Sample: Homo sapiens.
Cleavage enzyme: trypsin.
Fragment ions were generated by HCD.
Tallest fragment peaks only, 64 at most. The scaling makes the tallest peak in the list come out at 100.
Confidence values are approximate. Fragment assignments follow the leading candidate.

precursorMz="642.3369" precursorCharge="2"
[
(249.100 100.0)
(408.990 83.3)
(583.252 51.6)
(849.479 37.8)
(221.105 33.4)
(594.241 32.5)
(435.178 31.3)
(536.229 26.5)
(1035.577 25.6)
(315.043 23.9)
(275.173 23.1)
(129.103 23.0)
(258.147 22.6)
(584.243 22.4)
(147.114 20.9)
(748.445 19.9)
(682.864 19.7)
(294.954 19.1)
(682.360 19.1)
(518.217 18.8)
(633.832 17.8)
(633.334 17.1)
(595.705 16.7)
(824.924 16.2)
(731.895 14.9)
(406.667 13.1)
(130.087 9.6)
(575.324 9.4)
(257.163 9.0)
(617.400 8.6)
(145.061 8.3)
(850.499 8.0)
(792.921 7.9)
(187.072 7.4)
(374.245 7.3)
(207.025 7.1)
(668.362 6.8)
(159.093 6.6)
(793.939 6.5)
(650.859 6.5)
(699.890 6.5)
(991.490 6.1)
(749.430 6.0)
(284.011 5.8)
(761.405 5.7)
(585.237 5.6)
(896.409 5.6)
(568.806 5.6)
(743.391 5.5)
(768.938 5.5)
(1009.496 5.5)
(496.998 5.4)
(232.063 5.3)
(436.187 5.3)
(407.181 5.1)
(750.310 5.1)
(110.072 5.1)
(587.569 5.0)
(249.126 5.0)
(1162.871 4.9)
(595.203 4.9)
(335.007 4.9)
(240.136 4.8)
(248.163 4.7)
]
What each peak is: [(147.11, "y1 +K"), (275.17, "y2 +Q"), (617.40, "y5 +TKI"), (748.45, "y6 +M"), (849.48, "y7 +T"), (1035.58, "y8 +W"), (249.10, "b2 +(-17.03)-QH"), (435.18, "b3 +W"), (536.23, "b4 +T"), (896.41, "b7 +MTK"), (1009.50, "b8 +I"), (129.10, "y1-H2O"), (130.09, "y1-NH3"), (257.16, "y2-H2O"), (258.15, "y2-NH3"), (518.22, "b4-H2O"), (750.31, "b6-H2O"), (991.49, "b8-H2O"), (221.11, "a2"), (407.18, "a3"), (633.33, "p-H2O++"), (633.83, "p-NH3++"), (110.07, "imm(H)"), (159.09, "imm(W)")]
Ranking:
1) (-17.03)-QHWTMTKIQK (firm, 99%)
Formula: C58H90N16O15S | Bond coverage: 7 of 9 | Species: Homo sapiens | Order taken from the database: Q1-H2, T6-K7